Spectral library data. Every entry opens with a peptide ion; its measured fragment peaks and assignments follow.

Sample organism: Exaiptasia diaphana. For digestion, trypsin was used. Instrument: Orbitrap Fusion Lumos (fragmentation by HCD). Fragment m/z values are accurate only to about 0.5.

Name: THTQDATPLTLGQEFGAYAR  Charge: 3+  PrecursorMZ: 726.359
120.0=79 = F immonium
129.1=69
130.0=37
136.0=73 = Y immonium
159.0=52
175.1=49 = y1
185.0=35
187.0=34
200.1=36
244.1=41
294.1=52
468.2=36 = b4
480.1=44 = y4
535.4=36
537.2=56 = y5
627.1=34
684.2=100 = y6
685.2=42 = y6 iso1
703.5=35
709.2=54
718.2=41
720.2=58 = p-18^3
737.2=75 = b7-18
755.1=87 = b7
756.3=37 = b7 iso1
813.3=72 = y7
814.3=41 = y7 iso1
836.4=49
885.4=37 = b17^2
887.9=39
917.4=34
941.3=46 = y8
944.3=41
948.7=38
965.4=47 = b9
969.3=46
981.3=36
998.3=99 = y9
999.3=54 = y9 iso1
1111.4=52 = y10
Conf.: secure

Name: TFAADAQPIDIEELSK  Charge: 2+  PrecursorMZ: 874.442
120.1=36 = F immonium
129.1=31 = y1-18
130.0=16
136.0=24
143.0=13
147.1=15 = y1
159.0=17
185.1=14
200.1=17
201.1=14
221.2=46 = a2
234.1=16 = y2
244.1=16
249.1=47 = b2
258.1=22
261.1=13
288.1=14
320.2=34 = b3
326.1=14
329.1=13 = y3-18
391.1=13 = b4
476.3=18 = y4
488.1=19 = b5-18
506.1=13 = b5
605.2=17 = y5
697.3=24
718.3=18 = y6
763.4=14
810.4=15
833.3=22 = y7
864.5=17
915.3=15 = b9
987.6=17
1028.4=17
1043.4=100 = y9
1044.4=55 = y9 iso1
1154.5=26 = y10-17
1164.4=34
1165.5=23
1242.5=13 = y11
Conf.: secure